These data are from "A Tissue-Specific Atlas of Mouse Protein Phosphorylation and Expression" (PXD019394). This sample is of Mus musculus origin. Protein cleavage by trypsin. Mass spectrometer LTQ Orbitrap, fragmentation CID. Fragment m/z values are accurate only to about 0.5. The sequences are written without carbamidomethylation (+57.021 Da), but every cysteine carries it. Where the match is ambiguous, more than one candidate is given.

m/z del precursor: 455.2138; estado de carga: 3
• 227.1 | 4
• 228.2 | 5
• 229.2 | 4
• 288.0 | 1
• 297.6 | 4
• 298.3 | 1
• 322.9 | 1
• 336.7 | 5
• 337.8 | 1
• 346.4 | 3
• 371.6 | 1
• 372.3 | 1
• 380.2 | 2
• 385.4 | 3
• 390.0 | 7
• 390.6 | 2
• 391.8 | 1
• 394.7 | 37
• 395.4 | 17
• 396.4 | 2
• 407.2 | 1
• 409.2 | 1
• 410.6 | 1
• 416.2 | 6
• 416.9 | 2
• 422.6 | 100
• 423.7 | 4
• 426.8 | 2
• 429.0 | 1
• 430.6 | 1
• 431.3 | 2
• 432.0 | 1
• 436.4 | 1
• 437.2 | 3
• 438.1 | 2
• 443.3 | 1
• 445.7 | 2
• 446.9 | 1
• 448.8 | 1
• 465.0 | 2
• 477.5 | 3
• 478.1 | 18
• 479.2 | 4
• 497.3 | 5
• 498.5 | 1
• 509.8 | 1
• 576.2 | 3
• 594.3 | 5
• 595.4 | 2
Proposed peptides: {"RT(+79.97)AS(+79.97)PPPPPKR": "98%"}
Modified residues: phosphorylation on T2 and phosphorylation on S4; Molecular formula: C53H92N18O20P2; Calculated mass: 1362.6211 Da; Explained intensity: 62%; Protein's organism: Mus musculus; Precursor neutral mass: 1362.620 Da; Order taken from the database: R1-S4, P8-R11
What each peak is:
336.7,b(6)-H3PO4++
346.4,y(6)++
394.7,y(7)++
422.6,precursor-H3PO4+++
478.1,b(4)-H3PO4 or y(8)++
497.3,y(4)
498.5,y(4) isotope
576.2,b(4)
594.3,y(5)